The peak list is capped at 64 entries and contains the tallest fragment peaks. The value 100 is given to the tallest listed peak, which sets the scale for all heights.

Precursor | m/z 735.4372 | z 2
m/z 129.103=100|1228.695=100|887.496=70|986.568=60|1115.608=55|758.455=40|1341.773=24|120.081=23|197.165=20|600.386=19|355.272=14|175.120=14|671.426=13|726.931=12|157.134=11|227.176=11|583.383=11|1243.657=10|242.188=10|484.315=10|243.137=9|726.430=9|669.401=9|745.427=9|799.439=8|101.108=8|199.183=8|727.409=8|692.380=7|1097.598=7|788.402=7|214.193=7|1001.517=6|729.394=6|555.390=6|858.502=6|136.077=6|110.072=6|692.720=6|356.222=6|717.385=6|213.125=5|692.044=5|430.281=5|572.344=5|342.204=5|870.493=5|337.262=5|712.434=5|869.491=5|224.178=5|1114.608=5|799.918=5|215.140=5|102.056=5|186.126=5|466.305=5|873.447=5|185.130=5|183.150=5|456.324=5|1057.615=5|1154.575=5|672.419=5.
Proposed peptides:
* KILEVESAGLAALR (fairly confident)
Mods: none
Mass error: -1.0 ppm
Backbone bonds with an ion: 10 of 13
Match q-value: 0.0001
Order not shown by the fragments: G9-L10, A11-L13
Matched peaks:
m/z 129.103=100 = ?|1228.695=100 = y12|887.496=70 = y9|986.568=60 = y10|1115.608=55 = y11|758.455=40 = y8|1341.773=24 = y13|120.081=23 = ?|197.165=20 = ?|600.386=19 = y6|355.272=14 = b3|175.120=14 = y1|671.426=13 = y7|726.931=12 = precursor-NH3++|157.134=11 = internal LA-CO|227.176=11 = internal IL|583.383=11 = b5|1243.657=10 = ?|242.188=10 = b2|484.315=10 = b4|243.137=9 = internal LE|726.430=9 = precursor-H2O++|669.401=9 = ?|745.427=9 = ?|799.439=8 = ?|101.108=8 = a1|199.183=8 = internal IL-CO|727.409=8 = ?|692.380=7 = ?|1097.598=7 = y11-H2O|788.402=7 = ?|214.193=7 = a2|1001.517=6 = ?|729.394=6 = ?|555.390=6 = a5|858.502=6 = ?|136.077=6 = ?|110.072=6 = ?|692.720=6 = ?|356.222=6 = internal ILE|717.385=6 = ?|213.125=5 = ?|692.044=5 = ?|430.281=5 = y4|572.344=5 = ?|342.204=5 = internal LEV|870.493=5 = b8|337.262=5 = b3-H2O|712.434=5 = b6|869.491=5 = y9-H2O|224.178=5 = b2-H2O|1114.608=5 = ?|799.918=5 = ?|215.140=5 = internal LE-CO|102.056=5 = Imm-E|186.126=5 = ?|466.305=5 = b4-H2O|873.447=5 = ?|185.130=5 = internal LA|183.150=5 = ?|456.324=5 = a4|1057.615=5 = ?|1154.575=5 = ?|672.419=5 = ?.

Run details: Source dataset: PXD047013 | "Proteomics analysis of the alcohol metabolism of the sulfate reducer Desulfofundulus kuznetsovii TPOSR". Sample from Desulfofundulus sp. TPOSR. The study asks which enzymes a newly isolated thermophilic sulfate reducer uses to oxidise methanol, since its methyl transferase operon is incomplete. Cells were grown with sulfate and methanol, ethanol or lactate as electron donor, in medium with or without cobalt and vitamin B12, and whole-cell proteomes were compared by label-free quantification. The proteins underwent trypsin digestion. The mass spectrometer used was Orbitrap Exploris 480, with HCD as the fragmentation method.